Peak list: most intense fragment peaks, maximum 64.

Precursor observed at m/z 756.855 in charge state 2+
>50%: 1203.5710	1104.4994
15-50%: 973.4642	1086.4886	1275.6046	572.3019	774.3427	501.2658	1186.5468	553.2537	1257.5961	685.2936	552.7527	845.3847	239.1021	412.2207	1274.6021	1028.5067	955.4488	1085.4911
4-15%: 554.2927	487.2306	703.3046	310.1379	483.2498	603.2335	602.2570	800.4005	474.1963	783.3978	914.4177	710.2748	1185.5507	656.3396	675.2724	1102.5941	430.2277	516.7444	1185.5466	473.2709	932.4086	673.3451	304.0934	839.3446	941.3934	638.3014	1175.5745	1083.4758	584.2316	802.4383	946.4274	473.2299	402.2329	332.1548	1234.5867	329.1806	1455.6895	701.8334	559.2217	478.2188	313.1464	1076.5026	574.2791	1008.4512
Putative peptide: TATGVAATQDGMVAYG - 99%
Modifications: none
Monoisotopic mass: 1511.6926 Da
Explained intensity: 54%
Protein: TonB-dependent receptor (CCNA_03248, A0A0H3CB68)
Location: 475-490
Protein's organism: Caulobacter vibrioides
Peak annotations: {"y2": 239.1021, "internal DGM": 304.0934, "y3": 310.1379, "b4-H2O": 313.1464, "internal ATGV": 329.1806, "a5": 402.2329, "b5-H2O": 412.2207, "b5": 430.2277, "a6": 473.2709, "b6-H2O": 483.2498, "b6": 501.2658, "b7-H2O": 554.2927, "b7": 572.3019, "b8": 673.3451, "b9-H2O": 783.3978, "y9": 941.3934, "b11-H2O": 955.4488, "b11": 973.4642, "a12": 1076.5026, "y11": 1083.4758, "b12-H2O": 1086.4886, "b12": 1104.4994, "a13": 1175.5745, "b13-H2O": 1185.5507, "b13-NH3": 1186.5468, "b13": 1203.5710, "b14": 1274.6021}

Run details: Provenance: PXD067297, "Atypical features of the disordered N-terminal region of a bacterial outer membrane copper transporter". Sample origin: Caulobacter vibrioides NA1000. Recorded for this sample: strain: NA1000; medium: PYE. Protease for the digest: trypsin. Spectra were acquired on timsTOF Pro.